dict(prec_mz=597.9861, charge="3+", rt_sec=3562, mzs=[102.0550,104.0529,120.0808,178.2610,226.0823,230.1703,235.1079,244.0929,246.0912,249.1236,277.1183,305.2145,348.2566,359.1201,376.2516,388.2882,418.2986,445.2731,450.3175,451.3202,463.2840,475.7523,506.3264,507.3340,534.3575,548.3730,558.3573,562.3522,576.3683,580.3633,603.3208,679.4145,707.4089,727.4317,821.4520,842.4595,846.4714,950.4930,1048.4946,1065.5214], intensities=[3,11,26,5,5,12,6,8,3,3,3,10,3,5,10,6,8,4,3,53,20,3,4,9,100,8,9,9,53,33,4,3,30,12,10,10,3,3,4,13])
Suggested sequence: (tmtpro)-ASLMNEDFEK(tmtpro)
Confidence in the match: confident
PTMs: a TMTpro tag on the N-terminus and a TMTpro tag on K10
Precursor error: -0.3 ppm
Share of listed intensity explained: 69%
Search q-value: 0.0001
Species: Mus musculus
Measured neutral mass: 1790.936 Da
Ions assigned: 451.3202 = y1, 576.3683 = b3, 580.3633 = y2, 707.4089 = b4, 120.0808 = imm F, 463.2840 = b2, 1065.5214 = b7, 727.4317 = y3, 104.0529 = imm M, 305.2145 = tag ion, 842.4595 = y4, 821.4520 = b5, 376.2516 = b1, 558.3573 = b3-H2O, 562.3522 = y2-H2O, 244.0929 = internal NE, 548.3730 = a3, 226.0823 = internal NE-H2O, 359.1201 = internal NED, 1048.4946 = b7-NH3, 445.2731 = b2-H2O, 246.0912 = internal MN, 679.4145 = a4, 102.0550 = imm E, 249.1236 = internal FE-CO, 348.2566 = a1, 277.1183 = internal FE, 950.4930 = b6

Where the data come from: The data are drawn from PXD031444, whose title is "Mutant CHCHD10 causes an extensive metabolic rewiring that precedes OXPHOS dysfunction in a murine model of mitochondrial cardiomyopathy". The sample analysed here came from Mus musculus. The sample: material: heart. The digesting enzyme was trypsin. Instrument = Orbitrap Fusion Lumos; fragmentation = HCD.